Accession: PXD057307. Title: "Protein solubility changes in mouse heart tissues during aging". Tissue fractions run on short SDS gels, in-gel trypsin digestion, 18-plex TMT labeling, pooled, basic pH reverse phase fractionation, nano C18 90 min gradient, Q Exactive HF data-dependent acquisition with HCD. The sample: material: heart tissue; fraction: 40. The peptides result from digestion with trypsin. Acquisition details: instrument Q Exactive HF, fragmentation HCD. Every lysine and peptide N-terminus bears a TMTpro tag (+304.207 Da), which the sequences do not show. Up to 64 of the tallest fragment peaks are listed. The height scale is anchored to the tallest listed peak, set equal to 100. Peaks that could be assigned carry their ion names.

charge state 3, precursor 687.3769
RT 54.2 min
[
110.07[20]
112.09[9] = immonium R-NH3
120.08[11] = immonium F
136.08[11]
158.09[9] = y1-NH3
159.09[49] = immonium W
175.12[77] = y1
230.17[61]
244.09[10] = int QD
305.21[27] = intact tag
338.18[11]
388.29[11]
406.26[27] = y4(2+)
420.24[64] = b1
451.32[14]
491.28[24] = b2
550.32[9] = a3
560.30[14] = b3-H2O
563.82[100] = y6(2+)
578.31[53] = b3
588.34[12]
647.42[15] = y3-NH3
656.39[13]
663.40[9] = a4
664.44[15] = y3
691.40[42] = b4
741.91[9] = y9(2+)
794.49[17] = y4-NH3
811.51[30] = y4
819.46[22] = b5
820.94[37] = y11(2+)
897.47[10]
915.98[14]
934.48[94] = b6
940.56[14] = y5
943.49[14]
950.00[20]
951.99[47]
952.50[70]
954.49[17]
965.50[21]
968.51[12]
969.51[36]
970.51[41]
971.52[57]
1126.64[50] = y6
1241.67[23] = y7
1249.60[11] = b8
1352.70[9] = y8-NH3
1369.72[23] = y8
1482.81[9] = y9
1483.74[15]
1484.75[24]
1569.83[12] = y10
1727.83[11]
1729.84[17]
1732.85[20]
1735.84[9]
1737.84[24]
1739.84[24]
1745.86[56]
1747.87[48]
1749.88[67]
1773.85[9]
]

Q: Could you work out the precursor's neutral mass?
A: 2059.109 Da, which is the difference m/z − 1.00728 multiplied by 3.

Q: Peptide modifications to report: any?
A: Modifications to report: none.

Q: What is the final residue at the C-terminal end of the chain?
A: Arginine [R].

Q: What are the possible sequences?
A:
1) DASLQDWEFGKR (0.99)

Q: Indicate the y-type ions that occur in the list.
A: y1, y3, y4, y5, y6, y7, y8, y9, y10 and y11.

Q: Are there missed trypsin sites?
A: 1 missed, following K11.

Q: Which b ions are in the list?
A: b1, b2, b3, b4, b5, b6 and b8.

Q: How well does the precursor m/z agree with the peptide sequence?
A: m/z (calc) = 687.3734; error = +5.1 ppm.